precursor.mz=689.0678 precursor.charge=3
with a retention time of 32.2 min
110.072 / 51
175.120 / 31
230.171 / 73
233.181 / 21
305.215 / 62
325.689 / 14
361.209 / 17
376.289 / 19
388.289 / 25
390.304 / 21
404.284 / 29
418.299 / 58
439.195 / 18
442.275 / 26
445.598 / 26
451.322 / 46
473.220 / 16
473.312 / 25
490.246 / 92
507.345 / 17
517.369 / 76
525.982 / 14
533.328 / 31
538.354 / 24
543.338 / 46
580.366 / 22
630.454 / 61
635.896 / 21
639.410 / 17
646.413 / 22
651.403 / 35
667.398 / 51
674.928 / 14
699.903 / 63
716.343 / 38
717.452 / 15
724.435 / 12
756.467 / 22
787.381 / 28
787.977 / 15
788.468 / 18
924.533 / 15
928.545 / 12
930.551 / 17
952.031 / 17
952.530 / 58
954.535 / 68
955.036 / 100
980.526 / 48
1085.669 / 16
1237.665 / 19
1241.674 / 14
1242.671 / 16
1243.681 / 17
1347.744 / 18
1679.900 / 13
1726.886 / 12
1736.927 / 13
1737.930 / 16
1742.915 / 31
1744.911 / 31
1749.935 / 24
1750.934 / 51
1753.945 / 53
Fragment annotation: y1 (451.322), y2 (538.354), y3 (667.398), y6 (980.526), b1 (418.299), b2 (517.369), b3 (630.454), b7 (1085.669), b7^2+ (543.338), b10^2+ (699.903), y3-NH3^2+ (325.689), a1 (390.304), cleaved tag (305.215)
Putative IDs:
1. (+304.21)-LVIPSRDPTDESK(+304.21) (prob. 0.99)
Modifications: a TMTpro tag on the N-terminus and a TMTpro tag on K13; Chemical formula: C78[13C]14H155N19[15N]4O29; Monoisotopic mass: 2064.1712 Da; Error: +5.0 ppm; Matched intensity: 29%; Bond coverage: 7 of 12; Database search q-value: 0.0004; Source protein: Tensin-1 (Tns1, E9Q0S6); Position in protein: 1721-1733; Protein's organism: Mus musculus; Order taken from the database: P4-D7, P8-D10

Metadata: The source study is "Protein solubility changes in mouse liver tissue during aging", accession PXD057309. Taxon: Mus musculus. Digestion: trypsin. Instrument: Orbitrap Exploris 480; fragmentation: HCD.